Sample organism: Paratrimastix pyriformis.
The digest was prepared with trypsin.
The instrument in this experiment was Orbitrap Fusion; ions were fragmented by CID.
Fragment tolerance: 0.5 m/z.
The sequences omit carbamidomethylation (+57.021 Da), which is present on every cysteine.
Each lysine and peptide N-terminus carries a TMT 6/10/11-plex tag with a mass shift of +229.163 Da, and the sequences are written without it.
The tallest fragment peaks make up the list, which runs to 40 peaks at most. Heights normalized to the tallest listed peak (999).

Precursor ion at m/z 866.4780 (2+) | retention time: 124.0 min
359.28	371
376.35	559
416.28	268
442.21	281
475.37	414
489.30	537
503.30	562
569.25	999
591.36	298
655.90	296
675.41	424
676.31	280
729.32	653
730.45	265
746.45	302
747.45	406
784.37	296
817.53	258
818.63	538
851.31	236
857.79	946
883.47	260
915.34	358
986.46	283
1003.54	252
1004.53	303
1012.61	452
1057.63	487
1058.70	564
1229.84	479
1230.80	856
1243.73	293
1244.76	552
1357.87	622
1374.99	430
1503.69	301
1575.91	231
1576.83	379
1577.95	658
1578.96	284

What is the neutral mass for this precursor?
The m/z less the proton mass (1.00728), all multiplied by 2, is 1730.941 Da.

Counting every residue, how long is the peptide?
Peptide length = 11 residues.

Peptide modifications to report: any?
No, nothing to report.

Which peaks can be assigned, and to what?
m/z 376.35: y1 +K
m/z 489.30: y2 +I
m/z 675.41: y3 +W
m/z 746.45: y4 +A
m/z 817.53: y5 +A
m/z 1003.54: y6 +W
m/z 1229.84: y8 +PE
m/z 359.28: b1 +E
m/z 416.28: b2 +G
m/z 503.30: b3 +S
m/z 729.32: b5 +PE
m/z 915.34: b6 +W
m/z 986.46: b7 +A
m/z 1057.63: b8 +A
m/z 1243.73: b9 +W
m/z 475.37: a3
m/z 857.79: parent-H2O++
m/z 730.45: b5 M+1

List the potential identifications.
EGSPEWAAWIK (prob. 0.99)

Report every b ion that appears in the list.
b1, b2, b3, b5, b6, b7, b8 and b9.

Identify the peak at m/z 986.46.
For m/z 986.46, the assignment is b7: the first 7 residues (EGSPEWA), charge 1+.

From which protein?
Dynein heavy chain, cytoplasmic (PAPYR_1884, A0ABQ8UVI2), residues 4016 to 4026.

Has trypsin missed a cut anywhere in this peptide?
There are none.